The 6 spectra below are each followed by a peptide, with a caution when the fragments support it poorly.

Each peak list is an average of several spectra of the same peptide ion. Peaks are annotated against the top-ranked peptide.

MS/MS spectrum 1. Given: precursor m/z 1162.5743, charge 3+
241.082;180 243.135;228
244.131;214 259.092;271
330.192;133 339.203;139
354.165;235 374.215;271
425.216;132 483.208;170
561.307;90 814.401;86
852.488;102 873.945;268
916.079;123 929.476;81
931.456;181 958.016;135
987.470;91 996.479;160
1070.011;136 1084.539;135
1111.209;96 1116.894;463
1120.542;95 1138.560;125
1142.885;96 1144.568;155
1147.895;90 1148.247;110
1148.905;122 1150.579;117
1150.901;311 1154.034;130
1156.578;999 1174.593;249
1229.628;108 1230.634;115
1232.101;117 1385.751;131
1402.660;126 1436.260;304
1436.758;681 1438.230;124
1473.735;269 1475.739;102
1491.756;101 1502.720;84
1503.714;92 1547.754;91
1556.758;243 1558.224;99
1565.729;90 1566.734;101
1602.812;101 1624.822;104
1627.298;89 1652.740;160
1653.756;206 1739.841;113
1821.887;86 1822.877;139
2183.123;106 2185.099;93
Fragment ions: 374.215 [y3] | 814.401 [y7] | 1491.756 [y12] | 873.945 [y15(2+)] | 931.456 [y16(2+)] | 1174.593 [y20(2+)] | 1232.101 [y21(2+)] | 1084.539 [y28(3+)] | 1116.894 [y29(3+)] | 1138.560 [b10] | 1624.822 [b14] | 1739.841 [b15] | 1556.758 [b27(2+)] | 1473.735 [y12-H2O] | 1438.230 [y25-NH3(2+)] | 330.192 [b3-H2O] | 339.203 [b6-H2O(2+)] | 1120.542 [b10-H2O] | 1547.754 [b27-H2O(2+)] | 1156.578 [precursor-H2O(3+)]
Rank 1: HPLFVTNVDDTR(cit)LDDIAAWTYRAPVEDQAR
Estimated confidence: about even

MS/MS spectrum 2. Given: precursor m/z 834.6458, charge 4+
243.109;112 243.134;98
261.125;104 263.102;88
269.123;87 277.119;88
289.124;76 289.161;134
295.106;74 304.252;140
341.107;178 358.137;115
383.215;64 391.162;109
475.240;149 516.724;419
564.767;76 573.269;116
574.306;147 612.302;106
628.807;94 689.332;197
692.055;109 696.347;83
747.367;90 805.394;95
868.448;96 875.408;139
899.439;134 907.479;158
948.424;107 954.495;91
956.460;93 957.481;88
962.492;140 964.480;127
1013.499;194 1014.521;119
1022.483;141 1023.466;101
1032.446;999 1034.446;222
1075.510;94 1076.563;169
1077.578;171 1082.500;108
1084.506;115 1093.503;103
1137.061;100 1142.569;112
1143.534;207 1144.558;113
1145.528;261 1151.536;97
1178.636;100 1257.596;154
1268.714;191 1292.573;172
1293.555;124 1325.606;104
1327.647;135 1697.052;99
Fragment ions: 289.161 [y2] | 475.240 [y3] | 612.302 [y4] | 1032.446 [y7] | 516.724 [y7(2+)] | 1145.528 [y8] | 573.269 [y8(2+)] | 1292.573 [y9] | 1093.503 [y27(3+)] | 243.109 [b3] | 358.137 [b4] | 689.332 [b7] | 1022.483 [b19(2+)] | 564.767 [y8-NH3(2+)] | 1327.647 [y10-CH4SO] | 341.107 [b4-NH3] | 964.480 [b18-NH3(2+)] | 1013.499 [b19-H2O(2+)] | 1143.534 [b21-H2O(2+)] | 261.125 [M(ox)L internal] | 263.102 [DF internal] | 1293.555 [y9+i]
Rank 1: GNADFAIATEALHLYEDLVM(ox)LPC(cam)YHWNR
Estimated confidence: highly likely
Modifications: oxidation on M20 and carbamidomethylation on C23; Stretches of unproven order: N2-A3, F5-I7, A8-V19, P22-Y24, N27-R28

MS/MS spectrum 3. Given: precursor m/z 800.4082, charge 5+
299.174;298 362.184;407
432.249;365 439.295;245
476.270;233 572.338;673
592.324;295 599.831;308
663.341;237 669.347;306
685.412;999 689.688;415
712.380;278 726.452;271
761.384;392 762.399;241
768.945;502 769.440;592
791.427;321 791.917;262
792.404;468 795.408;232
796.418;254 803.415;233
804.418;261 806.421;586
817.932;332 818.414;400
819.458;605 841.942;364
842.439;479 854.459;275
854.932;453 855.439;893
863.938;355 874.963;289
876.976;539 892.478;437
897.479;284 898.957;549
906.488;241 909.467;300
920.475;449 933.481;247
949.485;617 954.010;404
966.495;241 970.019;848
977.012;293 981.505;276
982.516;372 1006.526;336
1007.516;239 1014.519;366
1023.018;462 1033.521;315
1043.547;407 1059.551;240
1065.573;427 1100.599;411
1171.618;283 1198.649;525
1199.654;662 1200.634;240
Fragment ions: 432.249 [y4] | 906.488 [y8] | 712.380 [y12(2+)] | 806.421 [y14(2+)] | 841.942 [y15(2+)] | 592.324 [b6] | 966.495 [b10] | 1065.573 [b11] | 863.938 [b17(2+)] | 920.475 [b18(2+)] | 977.012 [b19(2+)] | 796.418 [b23(3+)] | 1014.519 [y18-H2O(2+)] | 949.485 [b10-NH3] | 804.418 [b16-H2O(2+)] | 854.932 [b17-H2O(2+)] | 855.439 [b17-NH3(2+)] | 842.439 [y15(2+)+i]
Rank 1: GHQVVASSSLVPHNDPTLLFTN(deam)AGMNQFKDVFLGLDK
Estimated confidence: more likely than not
Runners-up: GHQVVASSSLVPHN(deam)DPTLLFTNAGMNQFKDVFLGLDK - less likely
The peaks do not settle the modification site.

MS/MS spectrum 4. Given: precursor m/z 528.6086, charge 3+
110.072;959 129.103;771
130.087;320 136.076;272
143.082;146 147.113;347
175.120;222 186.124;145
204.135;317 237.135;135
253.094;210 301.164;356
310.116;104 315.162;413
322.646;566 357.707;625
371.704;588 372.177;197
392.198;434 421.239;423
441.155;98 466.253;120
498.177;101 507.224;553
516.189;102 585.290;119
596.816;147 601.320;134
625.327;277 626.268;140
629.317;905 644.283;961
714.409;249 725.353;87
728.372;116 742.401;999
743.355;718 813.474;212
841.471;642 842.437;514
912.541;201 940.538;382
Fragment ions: 147.113 [y1] | 204.135 [y2] | 392.198 [y4] | 507.224 [y5] | 644.283 [y6] | 322.646 [y6(2+)] | 743.355 [y7] | 372.177 [y7(2+)] | 466.253 [b4] | 629.317 [b5] | 315.162 [b5(2+)] | 742.401 [b6] | 371.704 [b6(2+)] | 841.471 [b7] | 421.239 [b7(2+)] | 940.538 [b8] | 596.816 [b10(2+)] | 625.327 [b11(2+)] | 129.103 [y1-H2O] | 130.087 [y1-NH3] | 186.124 [y2-H2O] | 626.268 [y6-H2O] | 601.320 [a5] | 714.409 [a6] | 813.474 [a7] | 912.541 [a8] | 237.135 [VH internal] | 253.094 [HD internal] | 310.116 [HDG internal] | 441.155 [HDGM internal] | 110.072 [imm(H)] | 136.076 [imm(Y)]
Rank 1: HRATYIVVHDGMGK
Estimated confidence: almost certain
Modifications: none; Stretches of unproven order: H1-T4

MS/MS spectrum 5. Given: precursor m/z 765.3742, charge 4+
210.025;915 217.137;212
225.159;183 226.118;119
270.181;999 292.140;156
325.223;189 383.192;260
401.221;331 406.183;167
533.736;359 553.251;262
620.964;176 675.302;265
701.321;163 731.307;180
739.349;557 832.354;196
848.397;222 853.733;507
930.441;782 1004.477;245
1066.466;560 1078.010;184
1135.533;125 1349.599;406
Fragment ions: 731.307 [y5] | 832.354 [y6] | 1066.466 [y8] | 533.736 [y8(2+)] | 1349.599 [y10] | 675.302 [y10(2+)] | 739.349 [y11(2+)] | 930.441 [y15(2+)] | 853.733 [y21(3+)] | 270.181 [b3] | 401.221 [b4] | 292.140 [PGH internal] | 383.192 [PGLD internal] | 406.183 [PGHN internal] | 553.251 [PGHNF internal]
Rank 1: GVLMVPGHNFFPGLDKPWPHTHQC(cam)MR
Estimated confidence: highly likely
Modifications: carbamidomethylation on C24; Stretches of unproven order: G1-L3, P6-F11, P12-D15, P17-W18, P19-H20, H22-R26

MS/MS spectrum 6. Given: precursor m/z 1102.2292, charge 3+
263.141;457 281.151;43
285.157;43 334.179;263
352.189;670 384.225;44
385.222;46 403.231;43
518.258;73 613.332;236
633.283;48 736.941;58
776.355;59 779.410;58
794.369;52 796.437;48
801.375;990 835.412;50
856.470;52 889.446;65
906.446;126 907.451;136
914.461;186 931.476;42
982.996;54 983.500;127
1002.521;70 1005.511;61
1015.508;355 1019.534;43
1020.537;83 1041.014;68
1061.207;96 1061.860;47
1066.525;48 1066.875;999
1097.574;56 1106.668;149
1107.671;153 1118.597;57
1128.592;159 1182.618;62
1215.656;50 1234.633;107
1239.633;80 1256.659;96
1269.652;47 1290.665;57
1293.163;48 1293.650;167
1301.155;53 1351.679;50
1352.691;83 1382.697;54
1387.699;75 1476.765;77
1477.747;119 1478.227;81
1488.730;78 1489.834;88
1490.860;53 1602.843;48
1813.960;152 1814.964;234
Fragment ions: 403.231 [y3] | 518.258 [y4] | 633.283 [y5] | 801.375 [y7] | 914.461 [y8] | 1015.508 [y9] | 1128.592 [y10] | 1256.659 [y11] | 1387.699 [y12] | 1488.730 [y13] | 794.369 [b8] | 907.451 [b9] | 1020.537 [b10] | 1290.665 [b13] | 385.222 [y3-H2O] | 1239.633 [y11-NH3] | 776.355 [b8-H2O] | 889.446 [b9-H2O] | 1002.521 [b10-H2O] | 285.157 [LGN internal] | 384.225 [LGNV internal]
Rank 1: GQTAYSSVILGNVGN(deam)QLLTMQITLPADN(deam)QQK
Estimated confidence: more likely than not
Runners-up: GQTAYSSVILGN(deam)VGNQLLTMQITLPADN(deam)QQK - less likely
The peaks do not settle the modification site.

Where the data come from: Sample origin: Escherichia coli. Fragmentation used: HCD.